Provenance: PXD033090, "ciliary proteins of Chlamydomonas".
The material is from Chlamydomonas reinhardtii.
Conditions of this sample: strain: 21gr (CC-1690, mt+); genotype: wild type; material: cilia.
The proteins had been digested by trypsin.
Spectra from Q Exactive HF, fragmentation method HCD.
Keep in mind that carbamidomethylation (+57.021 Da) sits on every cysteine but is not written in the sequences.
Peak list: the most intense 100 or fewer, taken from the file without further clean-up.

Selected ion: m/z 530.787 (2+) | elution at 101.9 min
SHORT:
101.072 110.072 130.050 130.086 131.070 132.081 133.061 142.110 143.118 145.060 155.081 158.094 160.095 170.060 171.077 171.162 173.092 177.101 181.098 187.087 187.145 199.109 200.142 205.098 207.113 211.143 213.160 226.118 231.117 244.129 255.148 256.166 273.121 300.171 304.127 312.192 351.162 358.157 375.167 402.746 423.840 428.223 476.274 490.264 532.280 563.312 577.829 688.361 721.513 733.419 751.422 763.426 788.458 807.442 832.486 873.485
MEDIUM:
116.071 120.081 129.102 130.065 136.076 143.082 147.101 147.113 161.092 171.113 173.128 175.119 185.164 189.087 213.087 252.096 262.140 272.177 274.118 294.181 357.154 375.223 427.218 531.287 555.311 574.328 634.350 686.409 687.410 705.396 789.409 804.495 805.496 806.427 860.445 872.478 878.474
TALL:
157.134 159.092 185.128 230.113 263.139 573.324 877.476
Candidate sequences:
1. TSWLPTLDK, probability 0.99
Mods: none | Matched intensity: 35% | Backbone bonds with an ion: 7 of 8 | From protein: Dynein-1-beta heavy chain, flagellar inner arm I1 complex (DHC10, Q9MBF8) | Position in protein: 3986-3994 | Species: Chlamydomonas reinhardtii | Cleavage: one end was not made by the enzyme | Order not shown by the fragments: T1-S2
Interpreted peaks:
y1-H2O: 129.10
y1-NH3: 130.09
y1: 147.11
imm. W: 159.09
imm. W isotope: 160.10
a2: 161.09
b2-H2O: 171.08
b2: 189.09
y2-H2O: 244.13
y2: 262.14
int(LPT-H2O): 294.18
int(LPT): 312.19
b3-H2O: 357.15
b3-H2O isotope: 358.16
b3: 375.17
y3: 375.22
int(PTLD): 427.22
int(PTLD) isotope: 428.22
y4: 476.27
y5-H2O: 555.31
y5: 573.32
y5 isotope: 574.33
y6: 686.41
y6 isotope: 687.41